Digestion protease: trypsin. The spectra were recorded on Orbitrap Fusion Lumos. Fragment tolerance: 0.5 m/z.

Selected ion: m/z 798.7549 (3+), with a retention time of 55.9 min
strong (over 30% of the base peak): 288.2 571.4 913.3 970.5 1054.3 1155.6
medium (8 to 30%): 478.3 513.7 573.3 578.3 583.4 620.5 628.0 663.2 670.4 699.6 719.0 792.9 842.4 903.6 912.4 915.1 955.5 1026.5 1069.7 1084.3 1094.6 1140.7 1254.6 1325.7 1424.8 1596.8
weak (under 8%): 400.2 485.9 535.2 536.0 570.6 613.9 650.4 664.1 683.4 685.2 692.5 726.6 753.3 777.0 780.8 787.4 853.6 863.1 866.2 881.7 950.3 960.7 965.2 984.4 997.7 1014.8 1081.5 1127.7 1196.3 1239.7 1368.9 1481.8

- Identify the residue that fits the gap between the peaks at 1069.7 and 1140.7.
  Peak-to-peak difference 71.0; matches alanine (A), residue mass 71.0.

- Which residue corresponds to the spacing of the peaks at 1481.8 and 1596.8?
  The step is 115.0; aspartate (D) has residue mass 115.0 and matches it.

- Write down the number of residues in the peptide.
  It has 23 residues.

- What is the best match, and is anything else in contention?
  ARDMVPGDIAEVAVGDKVPADIR, confident, 99%

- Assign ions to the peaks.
  1054.3 is b21^2, 970.5 is y9, 288.2 is y2, 1155.6 is b11, 571.4 is y5, 1069.7 is y10, 628.0 is b12^2, 1140.7 is y11, 578.3 is b11^2, 912.4 is b18^2, 1325.7 is b13, 842.4 is b8, 573.3 is b5, 1424.8 is b14, 955.5 is b9, 1026.5 is b10 or y20^2, 663.2 is b13^2, 1254.6 is b12, 513.7 is b10^2, 1596.8 is b16, 670.4 is y6 or b6, 903.6 is b18-H2O^2, 620.5 is y12^2, 792.9 is p-H2O^3, 478.3 is b9^2, 1084.3 is y21^2, 1239.7 is y12, 485.9 is y9^2, 1481.8 is b15, 777.0 is y15^2, 1368.9 is y13

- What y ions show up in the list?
  y2, y5, y9, y10, y11, y12, y13, y15 and y21.

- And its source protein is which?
  Calcium-transporting ATPase (ATP2A1, A0ABM5GSL3), residues 142 to 164.